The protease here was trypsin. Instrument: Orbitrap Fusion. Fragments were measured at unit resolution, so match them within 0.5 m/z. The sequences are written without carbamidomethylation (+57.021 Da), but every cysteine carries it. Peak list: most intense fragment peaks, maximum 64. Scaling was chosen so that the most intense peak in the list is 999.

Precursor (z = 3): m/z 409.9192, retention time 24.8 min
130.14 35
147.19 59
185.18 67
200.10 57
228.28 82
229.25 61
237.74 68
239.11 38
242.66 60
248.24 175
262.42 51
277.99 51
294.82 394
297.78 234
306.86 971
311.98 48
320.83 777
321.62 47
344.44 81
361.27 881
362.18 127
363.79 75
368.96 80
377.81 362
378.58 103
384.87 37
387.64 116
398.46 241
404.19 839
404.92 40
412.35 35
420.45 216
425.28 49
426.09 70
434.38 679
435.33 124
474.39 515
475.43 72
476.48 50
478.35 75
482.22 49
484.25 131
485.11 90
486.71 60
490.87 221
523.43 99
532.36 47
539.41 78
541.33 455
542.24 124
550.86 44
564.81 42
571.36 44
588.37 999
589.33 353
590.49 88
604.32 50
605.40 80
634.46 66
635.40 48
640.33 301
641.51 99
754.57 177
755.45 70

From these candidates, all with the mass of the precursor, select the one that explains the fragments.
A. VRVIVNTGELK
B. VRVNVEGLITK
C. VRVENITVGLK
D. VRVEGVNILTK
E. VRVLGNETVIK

Which one? D, VRVEGVNILTK. Matched fragment ions of the b and y series: 7 for A, 12 for B, 8 for C, 19 for D and 10 for E.

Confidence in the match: confident
Fragment annotation: 588.37 is y5 | 361.27 is y3 | 404.19 is precursor-H2O^3 | 320.83 is b6^2 | 434.38 is b8^2 | 474.39 is y4 | 541.33 is b5 or b10^2 | 294.82 is y5^2 | 377.81 is b7^2 | 589.33 is y5 isotope | 640.33 is b6 | 490.87 is b9^2 | 754.57 is b7 | 248.24 is y2 | 484.25 is b4 | 362.18 is y3 isotope | 641.51 is b6 isotope | 228.28 is a2 | 344.44 is y6^2 | 368.96 is b7-H2O^2 | 475.43 is y4 isotope | 755.45 is b7 isotope | 242.66 is b4^2 | 147.19 is y1 | 130.14 is y1-NH3